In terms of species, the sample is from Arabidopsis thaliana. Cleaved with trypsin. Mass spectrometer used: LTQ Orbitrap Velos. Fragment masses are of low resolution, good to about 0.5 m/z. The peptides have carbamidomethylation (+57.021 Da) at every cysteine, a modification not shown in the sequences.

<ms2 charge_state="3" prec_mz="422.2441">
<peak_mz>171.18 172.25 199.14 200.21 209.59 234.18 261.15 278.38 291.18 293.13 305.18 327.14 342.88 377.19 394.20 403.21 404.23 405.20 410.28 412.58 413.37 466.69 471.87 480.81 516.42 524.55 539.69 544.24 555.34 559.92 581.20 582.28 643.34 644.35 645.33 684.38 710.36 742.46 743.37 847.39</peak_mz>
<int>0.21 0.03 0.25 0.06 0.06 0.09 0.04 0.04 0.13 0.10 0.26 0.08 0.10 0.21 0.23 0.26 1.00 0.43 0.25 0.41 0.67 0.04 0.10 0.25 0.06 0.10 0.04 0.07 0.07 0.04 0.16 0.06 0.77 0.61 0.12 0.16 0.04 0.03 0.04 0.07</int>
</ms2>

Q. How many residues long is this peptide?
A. 11 amino acid residues.

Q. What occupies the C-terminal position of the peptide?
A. Lysine [K].

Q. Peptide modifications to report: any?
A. No, there is none to report.

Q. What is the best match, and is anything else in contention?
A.
  KVVLDEYLASK (prob. 0.99)

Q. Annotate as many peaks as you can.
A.
ion	m/z
y_2 +SK	234.18
y_3 +A	305.18
y_4++ +L	209.59
y_5 +Y	581.20
y_5++	291.18
y_6 +E	710.36
y_7++ +D	413.37
b_3 +KVV	327.14
b_5 +LD	555.34
b_5++	278.38
b_6 +E	684.38
b_6++	342.88
b_7 +Y	847.39
b_8++ +L	480.81
b_9++ +A	516.42
y_7-H2O++	404.23
b_8-H2O++	471.87
y_5 isotope	582.28

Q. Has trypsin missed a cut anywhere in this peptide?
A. 1, located after K1.

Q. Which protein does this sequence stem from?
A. Transcription elongation factor SPT6 homolog (SPT6, A8MS85), residues 1043 to 1053; number of other genes with the same peptide: 4.

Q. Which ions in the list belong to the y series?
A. y2, y3, y4, y5, y6 and y7.

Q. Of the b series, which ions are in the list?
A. b3, b5, b6, b7, b8 and b9.